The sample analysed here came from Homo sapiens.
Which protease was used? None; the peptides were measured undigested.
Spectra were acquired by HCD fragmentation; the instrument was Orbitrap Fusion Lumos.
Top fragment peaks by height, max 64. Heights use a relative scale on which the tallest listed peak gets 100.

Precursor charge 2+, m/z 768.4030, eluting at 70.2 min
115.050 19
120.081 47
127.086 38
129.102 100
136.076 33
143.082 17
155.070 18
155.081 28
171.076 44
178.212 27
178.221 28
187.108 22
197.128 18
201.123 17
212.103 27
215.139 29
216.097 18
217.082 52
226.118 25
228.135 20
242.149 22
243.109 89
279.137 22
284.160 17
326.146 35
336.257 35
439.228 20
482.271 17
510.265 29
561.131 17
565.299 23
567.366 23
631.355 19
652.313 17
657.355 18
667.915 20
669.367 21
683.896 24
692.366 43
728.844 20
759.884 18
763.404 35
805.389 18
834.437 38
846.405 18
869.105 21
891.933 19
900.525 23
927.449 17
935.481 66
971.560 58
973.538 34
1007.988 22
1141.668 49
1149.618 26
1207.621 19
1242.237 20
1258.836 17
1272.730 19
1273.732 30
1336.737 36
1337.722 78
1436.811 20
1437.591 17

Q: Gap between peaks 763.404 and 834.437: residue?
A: Measured gap 71.033 versus residue mass 71.037: a match to alanine (A).

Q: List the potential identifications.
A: SEVATLTAAGKEVM(ox)L (99%)

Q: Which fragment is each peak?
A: {"215.139": "y2-CH4SO", "217.082": "b2", "279.137": "y2", "692.366": "y6", "759.884": "parent-NH3++", "763.404": "y7", "834.437": "y8", "935.481": "y9", "1149.618": "y11"}